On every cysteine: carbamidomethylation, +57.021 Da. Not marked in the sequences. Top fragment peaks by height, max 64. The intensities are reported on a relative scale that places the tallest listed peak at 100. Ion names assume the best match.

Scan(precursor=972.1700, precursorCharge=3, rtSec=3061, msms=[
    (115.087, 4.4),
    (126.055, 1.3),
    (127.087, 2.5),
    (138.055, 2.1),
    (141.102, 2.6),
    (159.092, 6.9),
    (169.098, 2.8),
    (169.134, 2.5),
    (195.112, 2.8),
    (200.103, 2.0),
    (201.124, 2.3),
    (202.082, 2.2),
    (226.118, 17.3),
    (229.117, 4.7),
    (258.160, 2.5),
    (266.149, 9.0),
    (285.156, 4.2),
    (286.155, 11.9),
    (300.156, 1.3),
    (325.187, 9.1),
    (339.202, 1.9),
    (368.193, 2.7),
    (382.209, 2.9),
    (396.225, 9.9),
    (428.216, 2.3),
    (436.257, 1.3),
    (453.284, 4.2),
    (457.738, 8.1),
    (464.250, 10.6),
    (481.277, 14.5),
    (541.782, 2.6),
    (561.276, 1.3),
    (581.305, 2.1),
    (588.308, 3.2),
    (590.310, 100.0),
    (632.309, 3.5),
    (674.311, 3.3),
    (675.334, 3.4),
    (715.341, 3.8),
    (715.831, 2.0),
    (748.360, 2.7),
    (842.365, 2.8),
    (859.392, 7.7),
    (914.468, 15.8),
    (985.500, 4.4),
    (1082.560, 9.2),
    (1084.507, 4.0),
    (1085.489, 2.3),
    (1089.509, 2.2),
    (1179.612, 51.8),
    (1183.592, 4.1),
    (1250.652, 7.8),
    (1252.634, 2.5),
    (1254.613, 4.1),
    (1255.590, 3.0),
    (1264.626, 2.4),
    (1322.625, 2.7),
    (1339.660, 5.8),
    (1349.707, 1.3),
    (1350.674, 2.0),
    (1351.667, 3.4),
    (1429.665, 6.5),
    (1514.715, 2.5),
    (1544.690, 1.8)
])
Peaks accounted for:
- 588.31: y6
- 675.33: y7 +S
- 914.47: y10 +PAA
- 457.74: y10 2+
- 985.50: y11 +A
- 1082.56: y12 +P
- 541.78: y12 2+
- 1179.61: y13 +P
- 590.31: y13 2+
- 1250.65: y14 +A
- 1349.71: y15 +V
- 285.16: b3 +IGN
- 382.21: b4 +P
- 481.28: b5 +V
- 1339.66: b13
- 581.31: y13-H2O 2+
- 464.25: b5-NH3
- 1322.63: b13-NH3
- 453.28: a5
- 141.10: internal AP-CO
- 169.10: internal AP
- 195.11: internal PP
- 226.12: internal QP
- 266.15: internal APP
- 300.16: internal EGL
- 325.19: internal PQV
- 368.19: internal GNPV
- 396.23: internal LGQP
- 674.31: internal PYNEGL
Suggested sequence: IGNPVPYNEGLGQPQVAPPAPAASPAASSR at M+1
Confidence: strong, 90%
Competing matches: none close
Modifications: none | Explained intensity: 73% | Bond coverage: 12 of 29 | Order taken from the database: I1-N3, P6-Q13, P14-Q15, P21-A23, P25-R30

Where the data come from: Sample organism: Homo sapiens. Affinity or immunoprecipitation of ASK complexes from cell lysates, tryptic digestion, stable isotope-labelled peptide standards; size exclusion fractionation; LC-MS/MS on Q Exactive Plus with discovery and parallel reaction monitoring acquisition. Recorded for this sample: tag: FLAG. Enzyme: trypsin. The method of fragmentation was HCD.